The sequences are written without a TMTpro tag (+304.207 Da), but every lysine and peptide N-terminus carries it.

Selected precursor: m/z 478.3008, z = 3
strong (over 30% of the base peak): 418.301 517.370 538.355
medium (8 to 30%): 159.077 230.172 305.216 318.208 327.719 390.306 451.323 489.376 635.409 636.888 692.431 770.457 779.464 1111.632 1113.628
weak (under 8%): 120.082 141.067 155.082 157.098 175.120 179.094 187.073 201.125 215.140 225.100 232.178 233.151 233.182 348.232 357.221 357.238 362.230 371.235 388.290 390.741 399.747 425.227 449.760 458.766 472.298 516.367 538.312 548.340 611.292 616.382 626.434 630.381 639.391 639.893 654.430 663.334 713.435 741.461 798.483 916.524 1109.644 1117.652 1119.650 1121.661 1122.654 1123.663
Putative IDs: {"LVHSGPSK": 0.99}
Chemical formula: C52[13C]14H111N13[15N]4O17 | Mass error: +7.7 ppm | Matched intensity: 69% | Species: Mus musculus | Neutral mass: 1431.881 Da | Residues the ladder does not order: none
Fragment assignments: 517.37 b2 | 418.30 b1 | 538.36 y2 | 451.32 y1 | 692.43 y4 | 635.41 y3 | 779.46 y5 | 327.72 b3++ | 305.22 intact tag | 390.31 a1 | 318.21 y3++ | 489.38 a2 | 371.24 b4++ | 654.43 b3 | 390.74 b5-H2O++ | 362.23 b4-H2O++ | 449.76 y6-H2O++ | 225.10 internal HS | 155.08 internal GP | 626.43 a3 | 458.77 y6++ | 741.46 b4 | 472.30 parent-H2O+++ | 798.48 b5 | 916.52 y6 | 399.75 b5++

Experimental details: The sample derives from Mus musculus. The sample: run type: fraction series; material: hippocampus; fraction: 13. Protein digestion was performed with trypsin. Acquisition: HCD on Orbitrap Exploris 480.